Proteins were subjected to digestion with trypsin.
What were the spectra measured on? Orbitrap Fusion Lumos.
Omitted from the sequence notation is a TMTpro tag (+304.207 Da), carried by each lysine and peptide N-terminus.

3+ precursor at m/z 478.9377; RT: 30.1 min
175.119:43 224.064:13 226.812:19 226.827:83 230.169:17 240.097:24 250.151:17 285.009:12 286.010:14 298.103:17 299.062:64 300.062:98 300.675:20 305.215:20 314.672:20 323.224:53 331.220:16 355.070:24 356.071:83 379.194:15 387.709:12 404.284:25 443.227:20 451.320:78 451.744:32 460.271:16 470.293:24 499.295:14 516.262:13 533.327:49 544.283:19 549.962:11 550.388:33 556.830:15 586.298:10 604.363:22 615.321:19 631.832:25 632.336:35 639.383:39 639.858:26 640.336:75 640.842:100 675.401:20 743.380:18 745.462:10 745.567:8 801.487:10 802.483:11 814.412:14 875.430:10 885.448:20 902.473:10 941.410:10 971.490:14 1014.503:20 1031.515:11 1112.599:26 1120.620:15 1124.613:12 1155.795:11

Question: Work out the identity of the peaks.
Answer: 175.119 = y1 | 331.220 = y2 | 902.473 = y8 | 451.744 = y8²⁺ | 1031.515 = y9 | 516.262 = y9²⁺ | 404.284 = b1 | 533.327 = b2 | 604.363 = b3 | 675.401 = b4 | 544.283 = y4-NH3 | 615.321 = y5-NH3 | 743.380 = y6-NH3 | 814.412 = y7-NH3 | 885.448 = y8-NH3 | 443.227 = y8-NH3²⁺ | 1014.503 = y9-NH3 | 305.215 = cleaved tag

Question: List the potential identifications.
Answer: VEAAQATERR (0.99)

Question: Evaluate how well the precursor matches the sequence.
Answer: Expected m/z 478.9377; deviation +0.1 ppm.

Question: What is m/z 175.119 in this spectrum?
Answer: The annotation at m/z 175.119 is y1, which stands for the last residue (R), charge 1+.

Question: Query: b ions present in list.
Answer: b1, b2, b3 and b4.

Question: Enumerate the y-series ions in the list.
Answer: y1, y2, y8 and y9.